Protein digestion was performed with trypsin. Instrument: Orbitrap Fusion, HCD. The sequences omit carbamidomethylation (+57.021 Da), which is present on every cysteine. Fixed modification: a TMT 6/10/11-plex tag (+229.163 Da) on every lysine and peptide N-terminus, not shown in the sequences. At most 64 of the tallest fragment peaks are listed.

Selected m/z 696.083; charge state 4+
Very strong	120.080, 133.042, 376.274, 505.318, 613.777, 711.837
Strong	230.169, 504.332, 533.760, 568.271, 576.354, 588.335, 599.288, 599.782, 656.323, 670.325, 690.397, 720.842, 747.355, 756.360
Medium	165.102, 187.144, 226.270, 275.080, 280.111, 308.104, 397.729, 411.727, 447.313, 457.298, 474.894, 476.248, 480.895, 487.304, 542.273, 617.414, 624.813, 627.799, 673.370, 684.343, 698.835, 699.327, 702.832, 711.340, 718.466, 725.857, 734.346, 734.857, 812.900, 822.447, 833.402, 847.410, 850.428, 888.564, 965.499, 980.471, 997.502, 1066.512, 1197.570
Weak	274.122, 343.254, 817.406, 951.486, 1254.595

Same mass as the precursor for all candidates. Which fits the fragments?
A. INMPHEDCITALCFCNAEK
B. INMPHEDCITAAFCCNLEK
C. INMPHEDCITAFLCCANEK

Answer: A

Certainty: very strong
Marked peaks: y1+ 376.274, y2+ 505.318, y3+ 576.354, y4+ 690.397, y5+ 850.428, y6+ 997.502, b1+ 343.254, b2+ 457.298, b3+ 588.335, b5+ 822.447, b5++ 411.727, b6+ 951.486, b6++ 476.248, b7+ 1066.512, b7++ 533.760, b8++ 613.777, b9++ 670.325, b10++ 720.842, b11++ 756.360, b12++ 812.900, y2-H2O+ 487.304, y4-NH3+ 673.370, y5-NH3+ 833.402, y6-NH3+ 980.471, b10-H2O++ 711.837, b11-H2O++ 747.355, int CI 274.122, int CN 275.080, int CF-CO 280.111, int CF 308.104, imm. F 120.080, imm. C(cam) 133.042, whole tag 230.169